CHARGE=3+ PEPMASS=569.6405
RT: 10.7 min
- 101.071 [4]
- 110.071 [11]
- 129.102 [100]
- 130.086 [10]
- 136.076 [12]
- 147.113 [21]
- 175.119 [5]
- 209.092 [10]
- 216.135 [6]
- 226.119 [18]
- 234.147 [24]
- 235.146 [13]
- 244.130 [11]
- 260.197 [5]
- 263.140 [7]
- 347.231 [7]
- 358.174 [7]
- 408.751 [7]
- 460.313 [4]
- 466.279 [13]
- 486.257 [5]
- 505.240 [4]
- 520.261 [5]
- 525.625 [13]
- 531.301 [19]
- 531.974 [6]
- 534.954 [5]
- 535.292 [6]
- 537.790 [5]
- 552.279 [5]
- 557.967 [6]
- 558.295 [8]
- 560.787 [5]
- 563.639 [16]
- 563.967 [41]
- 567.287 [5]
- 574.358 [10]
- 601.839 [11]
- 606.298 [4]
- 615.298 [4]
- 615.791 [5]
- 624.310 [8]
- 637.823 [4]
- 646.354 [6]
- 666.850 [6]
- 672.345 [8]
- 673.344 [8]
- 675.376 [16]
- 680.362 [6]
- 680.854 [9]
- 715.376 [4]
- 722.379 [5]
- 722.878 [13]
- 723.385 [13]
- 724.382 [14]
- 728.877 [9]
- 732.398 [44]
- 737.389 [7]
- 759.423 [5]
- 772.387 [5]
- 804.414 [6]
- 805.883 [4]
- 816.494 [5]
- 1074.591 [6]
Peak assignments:
129.102,y1-H2O
130.086,y1-NH3
147.113,y1
216.135,a2
226.119,b2-H2O
234.147,y2
244.130,b2
347.231,y3
358.174,b3
408.751,y7++
460.313,y4
505.240,b4
531.301,y13+++
537.790,y9++
563.639,p-H2O+++
563.967,p-NH3+++
567.287,b9++
574.358,y5
601.839,y10++
615.298,b10-H2O++
615.791,b10-NH3++
624.310,b10++
666.850,y11-NH3++
672.345,b11-NH3++
675.376,y11++
680.854,b11++
723.385,y12-H2O++
728.877,b12-NH3++
732.398,y12++
737.389,b12++
772.387,b13-NH3++
816.494,y7
1074.591,y9
Ranking: {"DKNFKEENKNILSK": 0.99}
PTMs: none
Mass error: -0.1 ppm
Explained intensity: 68%
Backbone bonds with an ion: 11 of 13
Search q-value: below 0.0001
Organism: Methanococcus maripaludis

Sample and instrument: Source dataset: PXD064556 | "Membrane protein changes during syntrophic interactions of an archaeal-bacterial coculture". The study's record names Nitratidesulfovibrio vulgaris str. Hildenborough and Methanococcus maripaludis S2. Protein digestion was performed with trypsin. The spectra come from Orbitrap Exploris 480, and fragmentation was by HCD.